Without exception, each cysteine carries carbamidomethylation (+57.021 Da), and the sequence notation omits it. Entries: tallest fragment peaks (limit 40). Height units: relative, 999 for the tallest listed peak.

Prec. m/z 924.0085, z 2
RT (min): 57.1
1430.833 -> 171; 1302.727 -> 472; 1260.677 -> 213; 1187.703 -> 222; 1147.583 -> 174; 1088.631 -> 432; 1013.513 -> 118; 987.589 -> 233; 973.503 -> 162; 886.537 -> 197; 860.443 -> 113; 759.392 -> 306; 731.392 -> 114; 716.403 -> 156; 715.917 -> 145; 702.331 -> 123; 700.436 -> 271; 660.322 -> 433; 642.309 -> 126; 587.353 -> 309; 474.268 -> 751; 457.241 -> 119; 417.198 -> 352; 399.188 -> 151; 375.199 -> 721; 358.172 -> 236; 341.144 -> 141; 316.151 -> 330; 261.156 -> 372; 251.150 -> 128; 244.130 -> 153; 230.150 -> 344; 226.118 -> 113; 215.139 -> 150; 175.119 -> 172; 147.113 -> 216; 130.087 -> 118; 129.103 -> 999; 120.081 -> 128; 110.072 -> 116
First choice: SDLTKDVTTSVLIVNNK
Confidence in the match: 99%
Other contenders: none close
PTMs: none
Molecular formula: C79H139N21O29
Matched intensity: 87%
Protein: Glycine N-methyltransferase (GNMT, Q14749)
Position in protein: 199-215
Protein's organism: Homo sapiens
Precursor neutral mass: 1846.002 Da
Fragment matches:
1430.833 -> 171 "y13"; 1302.727 -> 472 "y12"; 1260.677 -> 213 "b12"; 1187.703 -> 222 "y11"; 1147.583 -> 174 "b11"; 1088.631 -> 432 "y10"; 1013.513 -> 118 "?"; 987.589 -> 233 "y9"; 973.503 -> 162 "?"; 886.537 -> 197 "y8"; 860.443 -> 113 "b8"; 759.392 -> 306 "b7"; 731.392 -> 114 "a7"; 716.403 -> 156 "?"; 715.917 -> 145 "y13²⁺"; 702.331 -> 123 "?"; 700.436 -> 271 "y6"; 660.322 -> 433 "b6"; 642.309 -> 126 "b6-H2O"; 587.353 -> 309 "y5"; 474.268 -> 751 "y4"; 457.241 -> 119 "y4-NH3"; 417.198 -> 352 "b4"; 399.188 -> 151 "b4-H2O"; 375.199 -> 721 "y3"; 358.172 -> 236 "y3-NH3"; 341.144 -> 141 "?"; 316.151 -> 330 "b3"; 261.156 -> 372 "y2"; 251.150 -> 128 "?"; 244.130 -> 153 "y2-NH3"; 230.150 -> 344 "int(TK)"; 226.118 -> 113 "?"; 215.139 -> 150 "int(LT)"; 175.119 -> 172 "?"; 147.113 -> 216 "y1"; 130.087 -> 118 "y1-NH3"; 129.103 -> 999 "y1-H2O"; 120.081 -> 128 "?"; 110.072 -> 116 "?"

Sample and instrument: The sample was taken from Homo sapiens. Protein cleavage by trypsin. Fragmentation used: HCD.